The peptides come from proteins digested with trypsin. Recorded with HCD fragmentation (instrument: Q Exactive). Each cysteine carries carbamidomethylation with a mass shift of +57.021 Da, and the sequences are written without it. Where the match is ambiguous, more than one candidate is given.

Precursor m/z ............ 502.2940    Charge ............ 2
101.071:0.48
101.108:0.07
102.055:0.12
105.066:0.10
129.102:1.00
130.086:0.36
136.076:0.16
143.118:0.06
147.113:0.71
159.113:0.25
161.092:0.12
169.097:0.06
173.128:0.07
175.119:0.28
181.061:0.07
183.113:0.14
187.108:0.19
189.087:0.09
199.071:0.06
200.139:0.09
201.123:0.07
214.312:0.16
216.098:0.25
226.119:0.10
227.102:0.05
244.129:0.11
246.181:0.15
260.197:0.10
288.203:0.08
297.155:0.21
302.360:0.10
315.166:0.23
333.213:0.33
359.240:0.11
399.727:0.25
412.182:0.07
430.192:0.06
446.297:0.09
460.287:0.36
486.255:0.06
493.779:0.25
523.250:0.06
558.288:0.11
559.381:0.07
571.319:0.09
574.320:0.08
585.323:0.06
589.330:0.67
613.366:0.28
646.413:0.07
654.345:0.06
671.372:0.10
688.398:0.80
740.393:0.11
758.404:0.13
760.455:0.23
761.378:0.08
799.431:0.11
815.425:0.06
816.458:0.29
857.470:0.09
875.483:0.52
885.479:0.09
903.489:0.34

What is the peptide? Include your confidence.
KDNSLISVK
ID confidence: high, 99%

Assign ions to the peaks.
y1-H2O = 129.102 | y1 = 147.113 | y8 = 875.483 | y1-NH3 = 130.086 | y3 = 333.213 | precursor-NH3^2+ = 493.779 | NSL internal = 315.166 | y7 = 760.455 | NSL-H2O internal = 297.155 | y2 = 246.181 | b7 = 758.404 | b5 = 558.288 | b7-H2O = 740.393 | b2 = 244.129 | b6 = 671.372 | b2-H2O = 226.119 | y4 = 446.297 | b8 = 857.470 | y6 = 646.413 | y5 = 559.381 | a1 = 101.108 | DNSL internal = 430.192 | b6-NH3 = 654.345 | b2-NH3 = 227.102

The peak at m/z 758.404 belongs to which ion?
Peak m/z 758.404 -> b7: the first 7 residues (KDNSLIS), charge 1+.

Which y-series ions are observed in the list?
y1, y2, y3, y4, y5, y6, y7 and y8.

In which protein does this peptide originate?
Type IV pilus secretin PilQ (I8Y58_000459, A0AAN5KP38), residues 21 to 29 (shared; other genes: 4).